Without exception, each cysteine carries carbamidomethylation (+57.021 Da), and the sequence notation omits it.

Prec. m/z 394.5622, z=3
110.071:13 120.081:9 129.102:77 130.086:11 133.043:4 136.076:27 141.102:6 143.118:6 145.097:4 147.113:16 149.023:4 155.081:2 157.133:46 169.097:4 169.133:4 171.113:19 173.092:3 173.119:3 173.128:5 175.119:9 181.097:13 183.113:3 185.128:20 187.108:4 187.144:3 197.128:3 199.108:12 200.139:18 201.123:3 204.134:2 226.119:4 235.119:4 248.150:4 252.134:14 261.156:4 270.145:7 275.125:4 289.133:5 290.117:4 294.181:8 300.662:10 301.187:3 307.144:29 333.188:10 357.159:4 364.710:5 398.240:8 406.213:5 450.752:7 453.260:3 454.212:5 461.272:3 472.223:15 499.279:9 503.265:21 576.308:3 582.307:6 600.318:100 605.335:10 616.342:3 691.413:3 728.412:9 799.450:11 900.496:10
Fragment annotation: y1 +K at 147.113 | y2 +C at 307.144 | y3 +V at 406.213 | y4 +P at 503.265 | y4 2+ at 252.134 | y5 +P at 600.318 | y5 2+ at 300.662 | y6 +K at 728.412 | y6 2+ at 364.710 | y7 +A at 799.450 | y8 +T at 900.496 | y8 2+ at 450.752 | y9 2+ +P at 499.279 | y9 3+ at 333.188 | b2 +IA at 185.128 | y1-H2O at 129.102 | y1-NH3 at 130.086 | y2-H2O at 289.133 | y2-NH3 at 290.117 | a2 at 157.133 | int(AP-CO) at 141.102 | int(TA-CO) at 145.097 | int(TA-H2O) at 155.081 | int(AP) at 169.097 | int(PV-CO) at 169.133 | int(PT-CO) at 171.113 | int(TA) at 173.092 | int(PT-H2O) at 181.097 | int(PV) at 197.128 | int(PT) at 199.108 | int(AK) at 200.139 | int(APT) at 270.145 | int(PPV) at 294.181 | int(TAK) at 301.187 | int(PVC) at 357.159 | int(PTAK) at 398.240 | int(PPVC) at 454.212 | immonium C(cam) at 133.043
Ranked matches:
1. IAPTAKPPVCK (confident, 99%)
Chemical formula: C53H92N14O14S | Explained intensity: 78% | Cleavages seen: 9 of 10 | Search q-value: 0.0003

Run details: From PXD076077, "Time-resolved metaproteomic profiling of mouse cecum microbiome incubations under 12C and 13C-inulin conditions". Proteins were subjected to digestion with trypsin. These are HCD spectra acquired on Orbitrap Fusion.